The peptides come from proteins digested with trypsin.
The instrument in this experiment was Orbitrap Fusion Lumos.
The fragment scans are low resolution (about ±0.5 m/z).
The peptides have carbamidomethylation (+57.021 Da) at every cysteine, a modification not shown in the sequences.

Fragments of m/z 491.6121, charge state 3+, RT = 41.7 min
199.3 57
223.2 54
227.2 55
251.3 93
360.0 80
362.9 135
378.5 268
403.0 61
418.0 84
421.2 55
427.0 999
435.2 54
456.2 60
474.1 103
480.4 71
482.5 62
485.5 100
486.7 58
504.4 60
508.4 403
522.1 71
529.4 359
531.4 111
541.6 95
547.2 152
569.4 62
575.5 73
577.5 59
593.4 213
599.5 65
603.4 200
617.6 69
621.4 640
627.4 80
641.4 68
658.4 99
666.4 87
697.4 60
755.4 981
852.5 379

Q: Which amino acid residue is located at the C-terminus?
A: The residue is lysine (K).

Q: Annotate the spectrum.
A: 529.4 = y4+ | 658.4 = y5+ | 755.4 = y6+ | 378.5 = y6++ | 852.5 = y7+ | 427.0 = y7++ | 251.3 = b2+ | 508.4 = b5+ | 621.4 = b6+ | 360.0 = b7++ | 599.5 = b11++ | 641.4 = y5-NH3+ | 418.0 = y7-H2O++ | 223.2 = a2+

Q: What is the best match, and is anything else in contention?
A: HLTVGLPPEPREK
Certainty: 99%

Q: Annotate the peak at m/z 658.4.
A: m/z 658.4 is y5+: the last 5 residues (EPREK), charge 1+.